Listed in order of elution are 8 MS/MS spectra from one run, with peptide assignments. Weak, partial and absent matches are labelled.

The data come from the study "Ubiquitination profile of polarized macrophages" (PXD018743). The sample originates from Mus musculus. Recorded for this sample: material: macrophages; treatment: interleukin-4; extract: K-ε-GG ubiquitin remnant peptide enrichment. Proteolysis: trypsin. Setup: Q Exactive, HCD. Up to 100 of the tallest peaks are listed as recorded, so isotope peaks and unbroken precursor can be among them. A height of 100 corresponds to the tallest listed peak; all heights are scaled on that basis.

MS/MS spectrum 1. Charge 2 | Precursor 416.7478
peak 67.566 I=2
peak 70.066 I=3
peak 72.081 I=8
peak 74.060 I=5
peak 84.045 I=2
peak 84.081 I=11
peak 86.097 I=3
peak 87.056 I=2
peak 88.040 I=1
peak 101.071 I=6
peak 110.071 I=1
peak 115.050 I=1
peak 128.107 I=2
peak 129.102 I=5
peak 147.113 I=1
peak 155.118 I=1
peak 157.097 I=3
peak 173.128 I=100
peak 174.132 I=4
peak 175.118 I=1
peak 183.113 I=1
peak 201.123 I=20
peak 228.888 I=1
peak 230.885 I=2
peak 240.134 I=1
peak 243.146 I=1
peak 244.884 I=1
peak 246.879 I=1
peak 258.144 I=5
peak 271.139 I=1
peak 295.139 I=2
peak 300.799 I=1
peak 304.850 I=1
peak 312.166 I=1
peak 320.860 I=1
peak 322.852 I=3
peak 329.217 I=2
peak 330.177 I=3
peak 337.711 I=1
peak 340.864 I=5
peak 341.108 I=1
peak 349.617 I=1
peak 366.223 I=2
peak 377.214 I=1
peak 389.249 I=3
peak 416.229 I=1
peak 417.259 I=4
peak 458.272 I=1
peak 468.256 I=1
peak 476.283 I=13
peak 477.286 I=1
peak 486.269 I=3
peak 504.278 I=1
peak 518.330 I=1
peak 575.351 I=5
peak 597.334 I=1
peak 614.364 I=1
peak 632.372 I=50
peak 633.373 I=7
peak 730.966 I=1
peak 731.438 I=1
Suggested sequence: TVGVSK(+114.04)K
Match probability: 0.98
Also possible: none in contention
Monoisotopic mass: 831.4814 Da; Order not fixed by the main ion series: none
Peak assignments: 72.08 (immonium V), 74.06 (a1+), 84.08 (immonium K-NH3), 129.10 (y1-H2O+), 147.11 (y1+), 157.10 (VG internal), 173.13 (a2+), 174.13 (a2+ isotope), 183.11 (b2-H2O+), 201.12 (b2+), 240.13 (b3-H2O+), 258.14 (b3+), 312.17 (SK(+114.04)-H2O internal), 330.18 (SK(+114.04) internal), 366.22 (y6++), 389.25 (y2+), 458.27 (y3-H2O+), 476.28 (y3+), 477.29 (y3+ isotope), 486.27 (GVSK(+114.04) internal), 575.35 (y4+), 614.36 (y5-H2O+), 632.37 (y5+), 633.37 (y5+ isotope), 731.44 (y6+)

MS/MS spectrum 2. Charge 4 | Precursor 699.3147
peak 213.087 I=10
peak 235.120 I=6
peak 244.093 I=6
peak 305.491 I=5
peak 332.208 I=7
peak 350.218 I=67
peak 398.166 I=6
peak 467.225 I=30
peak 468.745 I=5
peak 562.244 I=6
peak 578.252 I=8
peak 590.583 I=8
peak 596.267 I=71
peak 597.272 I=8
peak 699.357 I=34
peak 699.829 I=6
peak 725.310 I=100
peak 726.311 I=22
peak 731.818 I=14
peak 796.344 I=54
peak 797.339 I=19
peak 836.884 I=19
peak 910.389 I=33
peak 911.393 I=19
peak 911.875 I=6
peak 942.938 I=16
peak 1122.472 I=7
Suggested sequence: LVHPTDKYSNK(+114.04)DC(+57.02)PDNAEEYER
Match probability: 0.45
Also possible: LVHPTDK(+114.04)YSNKDC(+57.02)PDNAEEYER, 0.45
Peak assignments for the first candidate: 213.09 (PD internal), 235.12 (HP internal), 332.21 (b3-H2O+), 350.22 (b3+), 398.17 (PDNA internal), 467.23 (y3+), 468.75 (b8-H2O++), 578.25 (y4-H2O+), 596.27 (y4+), 597.27 (y4+ isotope), 725.31 (y5+), 726.31 (y5+ isotope), 796.34 (y6+), 836.88 (b13++), 910.39 (y7+), 911.39 (y7+ isotope), 911.88 (y14-H2O++), 942.94 (b15++), 1122.47 (y9+)

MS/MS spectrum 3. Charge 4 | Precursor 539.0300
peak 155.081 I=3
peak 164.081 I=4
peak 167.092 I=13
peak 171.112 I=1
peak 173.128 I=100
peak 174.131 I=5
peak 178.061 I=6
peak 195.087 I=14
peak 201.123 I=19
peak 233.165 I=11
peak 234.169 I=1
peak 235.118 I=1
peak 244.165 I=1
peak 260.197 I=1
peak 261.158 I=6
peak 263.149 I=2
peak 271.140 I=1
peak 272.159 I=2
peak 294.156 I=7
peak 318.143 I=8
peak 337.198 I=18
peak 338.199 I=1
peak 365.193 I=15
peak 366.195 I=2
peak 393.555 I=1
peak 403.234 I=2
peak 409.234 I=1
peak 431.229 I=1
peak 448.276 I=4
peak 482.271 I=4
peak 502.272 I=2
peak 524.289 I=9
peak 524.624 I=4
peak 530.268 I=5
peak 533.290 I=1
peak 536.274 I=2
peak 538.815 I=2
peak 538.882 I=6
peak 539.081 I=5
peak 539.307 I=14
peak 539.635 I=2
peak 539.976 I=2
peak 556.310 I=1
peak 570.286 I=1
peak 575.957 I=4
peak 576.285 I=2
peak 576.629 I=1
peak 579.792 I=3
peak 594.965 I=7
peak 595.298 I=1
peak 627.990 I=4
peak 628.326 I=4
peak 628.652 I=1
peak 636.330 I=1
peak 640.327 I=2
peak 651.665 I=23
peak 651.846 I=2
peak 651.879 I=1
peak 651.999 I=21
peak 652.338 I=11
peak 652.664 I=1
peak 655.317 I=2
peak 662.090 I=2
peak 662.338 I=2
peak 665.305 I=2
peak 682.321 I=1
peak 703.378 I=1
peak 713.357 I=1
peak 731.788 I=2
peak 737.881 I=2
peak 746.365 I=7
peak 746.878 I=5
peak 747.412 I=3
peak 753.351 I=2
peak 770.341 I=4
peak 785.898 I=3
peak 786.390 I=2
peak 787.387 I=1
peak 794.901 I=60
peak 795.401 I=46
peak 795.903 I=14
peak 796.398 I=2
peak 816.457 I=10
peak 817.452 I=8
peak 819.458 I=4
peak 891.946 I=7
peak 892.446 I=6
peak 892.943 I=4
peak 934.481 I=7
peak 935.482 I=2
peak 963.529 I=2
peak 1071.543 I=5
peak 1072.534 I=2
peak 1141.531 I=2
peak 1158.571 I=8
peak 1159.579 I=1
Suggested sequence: SLAVGHPGYISHDK(+114.04)ETSIK
Match probability: 0.99
Also possible: none in contention
Monoisotopic mass: 2152.0913 Da; Order not fixed by the main ion series: S1-L2, P7-Y9, K14-E15, T16-S17, I18-K19
Peak assignments: 155.08 (PG internal), 167.09 (GH-CO internal), 171.11 (AV internal), 173.13 (a2+), 174.13 (a2+ isotope), 195.09 (GH internal), 201.12 (b2+), 235.12 (HP internal), 244.17 (a3+), 260.20 (y2+), 272.16 (b3+), 294.16 (VGH internal), 318.14 (PGY internal), 365.19 (AVGH internal), 366.20 (AVGH internal isotope), 431.23 (PGYI internal), 448.28 (y4+), 530.27 (y13+++), 536.27 (y8++), 575.96 (y14+++), 579.79 (y9++), 594.97 (y15+++), 595.30 (y15+++ isotope), 627.99 (y16+++), 628.33 (y16+++ isotope), 636.33 (y10++), 651.67 (y17+++), 652.00 (y17+++ isotope), 652.34 (y17+++ 2nd isotope), 655.32 (PGYISH internal), 785.90 (y13-H2O++), 786.39 (y13-NH3++), 794.90 (y13++), 795.40 (y13++ isotope), 795.90 (y13++ 2nd isotope), 796.40 (y13++ 3rd isotope), 819.46 (y6+), 891.95 (y15++), 892.45 (y15++ isotope), 892.94 (y15++ 2nd isotope), 934.48 (y7+), 935.48 (y7+ isotope), 1071.54 (y8+), 1158.57 (y9+), 1159.58 (y9+ isotope)

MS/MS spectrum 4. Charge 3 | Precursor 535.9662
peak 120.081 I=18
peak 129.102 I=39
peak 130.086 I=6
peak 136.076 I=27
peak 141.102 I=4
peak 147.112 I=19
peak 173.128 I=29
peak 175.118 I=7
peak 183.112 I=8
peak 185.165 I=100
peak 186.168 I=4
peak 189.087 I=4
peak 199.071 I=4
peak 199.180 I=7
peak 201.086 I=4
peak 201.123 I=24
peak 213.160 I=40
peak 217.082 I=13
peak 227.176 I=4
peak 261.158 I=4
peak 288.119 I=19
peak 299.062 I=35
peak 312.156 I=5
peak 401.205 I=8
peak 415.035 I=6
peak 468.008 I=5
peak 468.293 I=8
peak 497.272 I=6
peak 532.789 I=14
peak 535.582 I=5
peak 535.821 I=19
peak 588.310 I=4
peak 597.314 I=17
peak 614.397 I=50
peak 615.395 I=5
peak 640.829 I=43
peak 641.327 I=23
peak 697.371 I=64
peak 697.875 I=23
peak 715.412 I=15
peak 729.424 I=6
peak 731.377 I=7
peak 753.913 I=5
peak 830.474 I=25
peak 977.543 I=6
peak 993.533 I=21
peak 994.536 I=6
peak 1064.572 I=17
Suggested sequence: VILSEAYTDPK(+114.04)KK
Match probability: 0.60
Also possible: VILSEAYTDPKK(+114.04)K, 0.35
Peak assignments for the first candidate: 129.10 (y1-H2O+), 130.09 (y1-NH3+), 136.08 (immonium Y), 147.11 (y1+), 173.13 (LS-CO internal), 183.11 (LS-H2O internal), 185.17 (a2+), 186.17 (a2+ isotope), 189.09 (SE-CO internal), 199.07 (SE-H2O internal), 199.18 (IL-CO internal), 201.09 (EA internal), 201.12 (LS internal), 213.16 (b2+), 217.08 (SE internal), 227.18 (IL internal), 288.12 (SEA internal), 401.21 (LSEA internal), 468.29 (PK(+114.04)K internal), 497.27 (y7++), 532.79 (y8++), 588.31 (y9-H2O++), 597.31 (y9++), 614.40 (y4+), 615.40 (y4+ isotope), 640.83 (y10++), 641.33 (y10++ isotope), 697.37 (y11++), 697.88 (y11++ isotope), 729.42 (y5+), 753.91 (y12++), 830.47 (y6+), 993.53 (y7+), 994.54 (y7+ isotope), 1064.57 (y8+)

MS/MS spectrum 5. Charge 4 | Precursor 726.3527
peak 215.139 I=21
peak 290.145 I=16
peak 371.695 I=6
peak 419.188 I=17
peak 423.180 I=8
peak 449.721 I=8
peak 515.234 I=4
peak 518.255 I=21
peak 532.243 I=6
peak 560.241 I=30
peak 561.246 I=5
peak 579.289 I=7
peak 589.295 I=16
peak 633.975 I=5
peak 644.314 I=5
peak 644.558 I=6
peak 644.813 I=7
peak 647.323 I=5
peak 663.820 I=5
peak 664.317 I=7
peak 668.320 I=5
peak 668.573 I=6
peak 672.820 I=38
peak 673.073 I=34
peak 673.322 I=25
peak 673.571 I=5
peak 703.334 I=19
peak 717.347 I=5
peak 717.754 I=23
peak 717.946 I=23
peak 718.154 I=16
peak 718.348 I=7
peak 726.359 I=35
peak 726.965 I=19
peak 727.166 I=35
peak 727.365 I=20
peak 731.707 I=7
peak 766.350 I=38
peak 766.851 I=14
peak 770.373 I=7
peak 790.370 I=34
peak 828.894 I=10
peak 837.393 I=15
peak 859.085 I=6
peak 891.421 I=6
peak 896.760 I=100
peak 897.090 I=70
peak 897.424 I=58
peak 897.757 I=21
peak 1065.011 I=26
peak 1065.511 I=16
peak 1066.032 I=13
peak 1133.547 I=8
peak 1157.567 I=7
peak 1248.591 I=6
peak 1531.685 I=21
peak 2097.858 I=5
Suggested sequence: TLPGMHHPIQMKPADSEK(+114.04)SNAVEDR
Match probability: 0.90
Also possible: none in contention
Monoisotopic mass: 2901.3862 Da; Order not fixed by the main ion series: T1-L2, P3-H6, P8-K12, P13-D15, S16-K18, D24-R25
Peak assignments: 215.14 (b2+), 290.15 (y2+), 419.19 (y3+), 423.18 (PGMH internal), 518.26 (y4+), 560.24 (PGMHH internal), 561.25 (PGMHH internal isotope), 589.30 (y5+), 672.82 (y23++++), 673.07 (y23++++ isotope), 673.32 (y23++++ 2nd isotope), 673.57 (y23++++ 3rd isotope), 703.33 (y6+), 766.35 (y13++), 766.85 (y13++ isotope), 790.37 (y7+), 896.76 (y23+++), 897.09 (y23+++ isotope), 897.42 (y23+++ 2nd isotope), 897.76 (y23+++ 3rd isotope), 1065.01 (y18++), 1065.51 (y18++ isotope), 1133.55 (y19++), 1157.57 (b20++), 1248.59 (y10+), 1531.69 (y13+)

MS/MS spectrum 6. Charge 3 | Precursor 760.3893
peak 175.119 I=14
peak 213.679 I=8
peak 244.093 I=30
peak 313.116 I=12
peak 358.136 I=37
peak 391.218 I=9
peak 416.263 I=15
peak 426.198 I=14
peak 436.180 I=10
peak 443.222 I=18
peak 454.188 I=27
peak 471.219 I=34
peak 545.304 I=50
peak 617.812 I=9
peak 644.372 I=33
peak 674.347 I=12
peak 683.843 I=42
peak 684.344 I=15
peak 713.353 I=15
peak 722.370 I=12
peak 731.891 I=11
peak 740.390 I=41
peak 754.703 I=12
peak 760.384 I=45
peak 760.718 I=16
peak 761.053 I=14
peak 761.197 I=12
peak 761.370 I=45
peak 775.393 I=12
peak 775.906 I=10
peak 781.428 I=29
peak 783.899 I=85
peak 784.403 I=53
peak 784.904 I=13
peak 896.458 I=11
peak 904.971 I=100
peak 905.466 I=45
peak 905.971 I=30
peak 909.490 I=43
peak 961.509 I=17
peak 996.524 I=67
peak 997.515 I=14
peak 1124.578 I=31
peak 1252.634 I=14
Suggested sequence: GGENIK(+114.04)SINQQSGAHVELQR
Match probability: 0.99
Also possible: none in contention
Monoisotopic mass: 2278.1414 Da; Order not fixed by the main ion series: G13-A14, L18-Q19
Peak assignments: 175.12 (y1+), 244.09 (b3+), 358.14 (b4+), 391.22 (y6++), 416.26 (y3+), 443.22 (a5+), 454.19 (b5-NH3+), 471.22 (b5+), 545.30 (y4+), 617.81 (y11-H2O++), 644.37 (y5+), 683.84 (y12++), 684.34 (y12++ isotope), 713.35 (b6+), 722.37 (y18+++), 740.39 (y13++), 754.70 (parent-NH3+++), 760.38 (parent+++), 760.72 (parent+++ isotope), 761.05 (parent+++ 2nd isotope), 775.39 (y14-NH3++), 781.43 (y6+), 783.90 (y14++), 784.40 (y14++ isotope), 784.90 (y14++ 2nd isotope), 896.46 (b8-NH3+), 904.97 (y15++), 905.47 (y15++ isotope), 905.97 (y15++ 2nd isotope), 909.49 (y8+), 961.51 (y16++), 996.52 (y9+), 1124.58 (y10+), 1252.63 (y11+)

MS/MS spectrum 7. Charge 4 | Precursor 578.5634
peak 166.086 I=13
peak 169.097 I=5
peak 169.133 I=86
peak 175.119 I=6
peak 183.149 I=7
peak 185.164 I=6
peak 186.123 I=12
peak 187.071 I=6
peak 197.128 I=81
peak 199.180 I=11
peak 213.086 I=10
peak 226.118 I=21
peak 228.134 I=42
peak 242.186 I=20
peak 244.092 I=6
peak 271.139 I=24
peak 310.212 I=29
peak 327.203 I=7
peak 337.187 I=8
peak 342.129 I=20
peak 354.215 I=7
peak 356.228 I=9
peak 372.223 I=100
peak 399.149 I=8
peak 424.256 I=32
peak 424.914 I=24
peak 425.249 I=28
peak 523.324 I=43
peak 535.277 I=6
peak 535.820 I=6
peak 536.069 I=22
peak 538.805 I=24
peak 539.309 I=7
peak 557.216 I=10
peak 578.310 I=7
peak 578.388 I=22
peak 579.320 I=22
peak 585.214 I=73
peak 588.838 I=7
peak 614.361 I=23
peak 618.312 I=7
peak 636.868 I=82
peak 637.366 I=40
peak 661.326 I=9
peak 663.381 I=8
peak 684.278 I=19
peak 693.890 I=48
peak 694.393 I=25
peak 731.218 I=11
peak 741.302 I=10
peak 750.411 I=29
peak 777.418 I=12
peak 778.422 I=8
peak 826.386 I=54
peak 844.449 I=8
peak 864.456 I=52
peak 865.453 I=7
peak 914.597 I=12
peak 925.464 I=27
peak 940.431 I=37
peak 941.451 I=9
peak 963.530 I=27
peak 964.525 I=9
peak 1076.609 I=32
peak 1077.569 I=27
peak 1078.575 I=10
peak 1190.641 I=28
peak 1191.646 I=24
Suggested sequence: LKPDEGGEVPVLNVSYK(+114.04)PQK
Match probability: 0.99
Also possible: none in contention
Monoisotopic mass: 2310.2220 Da; Order not fixed by the main ion series: L1-K2, P3-E8, P10-V11, P18-K20
Peak assignments: 242.19 (b2+), 244.09 (EGG internal), 310.21 (PVL internal), 327.20 (VLN internal), 342.13 (PDE internal), 354.22 (y3-H2O+), 372.22 (y3+), 399.15 (PDEG internal), 424.26 (PVLN internal), 523.32 (PVLNV internal), 585.21 (PDEGGE internal), 614.36 (y4+), 693.89 (y11++), 694.39 (y11++ isotope), 777.42 (y5+), 778.42 (y5+ isotope), 826.39 (b8+), 864.46 (y6+), 865.45 (y6+ isotope), 925.46 (b9+), 963.53 (y7+), 964.53 (y7+ isotope), 1077.57 (y8+), 1078.58 (y8+ isotope), 1190.64 (y9+), 1191.65 (y9+ isotope)

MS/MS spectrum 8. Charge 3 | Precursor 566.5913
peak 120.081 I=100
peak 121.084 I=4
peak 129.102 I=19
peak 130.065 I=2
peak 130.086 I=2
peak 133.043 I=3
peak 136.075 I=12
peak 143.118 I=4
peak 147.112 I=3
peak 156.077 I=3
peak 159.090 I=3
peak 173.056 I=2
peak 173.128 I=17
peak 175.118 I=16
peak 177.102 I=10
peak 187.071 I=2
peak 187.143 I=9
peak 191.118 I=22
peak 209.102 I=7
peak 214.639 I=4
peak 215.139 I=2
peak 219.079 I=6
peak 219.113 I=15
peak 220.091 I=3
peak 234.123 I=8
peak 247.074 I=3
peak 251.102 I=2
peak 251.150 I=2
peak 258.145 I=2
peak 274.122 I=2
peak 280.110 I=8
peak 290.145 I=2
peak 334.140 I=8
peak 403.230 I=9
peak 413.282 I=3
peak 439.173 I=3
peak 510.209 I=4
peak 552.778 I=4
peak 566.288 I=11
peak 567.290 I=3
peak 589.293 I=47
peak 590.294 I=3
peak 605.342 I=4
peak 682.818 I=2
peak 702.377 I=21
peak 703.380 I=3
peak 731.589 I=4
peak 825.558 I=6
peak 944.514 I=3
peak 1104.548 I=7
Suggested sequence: FADMEC(+57.02)K(+114.04)LGEIDR
Match probability: 0.99
Also possible: none in contention
Monoisotopic mass: 1696.7549 Da; Order not fixed by the main ion series: F1-A2, M4-E5, G9-E10
Peak assignments: 120.08 (immonium F), 121.08 (immonium F isotope), 133.04 (immonium C(cam)), 175.12 (y1+), 187.07 (AD internal), 191.12 (a2+), 219.08 (DM-CO internal), 219.11 (b2+), 247.07 (DM internal), 290.15 (y2+), 334.14 (b3+), 403.23 (y3+), 552.78 (y8++), 589.29 (y5+), 590.29 (y5+ isotope), 682.82 (y10++), 702.38 (y6+), 703.38 (y6+ isotope), 944.51 (y7+), 1104.55 (y8+)